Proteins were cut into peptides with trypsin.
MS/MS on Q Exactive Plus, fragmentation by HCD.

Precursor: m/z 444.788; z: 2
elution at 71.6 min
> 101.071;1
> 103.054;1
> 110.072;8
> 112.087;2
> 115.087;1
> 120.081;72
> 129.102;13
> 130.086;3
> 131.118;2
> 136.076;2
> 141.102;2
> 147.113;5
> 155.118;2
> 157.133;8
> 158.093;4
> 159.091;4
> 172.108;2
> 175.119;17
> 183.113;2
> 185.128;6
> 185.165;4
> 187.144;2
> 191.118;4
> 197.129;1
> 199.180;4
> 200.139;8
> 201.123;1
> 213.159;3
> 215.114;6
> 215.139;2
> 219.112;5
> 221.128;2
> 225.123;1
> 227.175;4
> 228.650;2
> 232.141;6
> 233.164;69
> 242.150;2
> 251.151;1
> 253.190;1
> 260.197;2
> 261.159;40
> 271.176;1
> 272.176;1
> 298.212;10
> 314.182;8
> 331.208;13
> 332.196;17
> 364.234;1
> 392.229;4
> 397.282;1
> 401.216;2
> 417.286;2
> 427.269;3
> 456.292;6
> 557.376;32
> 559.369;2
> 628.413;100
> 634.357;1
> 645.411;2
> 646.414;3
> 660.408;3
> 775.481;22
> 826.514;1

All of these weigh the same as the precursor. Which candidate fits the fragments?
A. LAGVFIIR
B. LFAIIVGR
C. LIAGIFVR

B: LFAIIVGR. Totals of matched b and y ions: 4 for A, 8 for B and 4 for C.

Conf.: confident, 99%
Peak assignments: imm. R-NH3 at 112.087; imm. F at 120.081; int AI-CO at 157.133; y1-NH3 at 158.093; y1 at 175.119; int AI at 185.128; int IV-CO at 185.165; int FA-CO at 191.118; int II-CO at 199.180; int IV at 213.159; y2-NH3 at 215.114; int FA at 219.112; int II at 227.175; y2 at 232.141; a2 at 233.164; b2 at 261.159; int AII at 298.212; y3 at 331.208; b3 at 332.196; int AIIV at 397.282; b4-H2O at 427.269; y5 at 557.376; y6 at 628.413; y7 at 775.481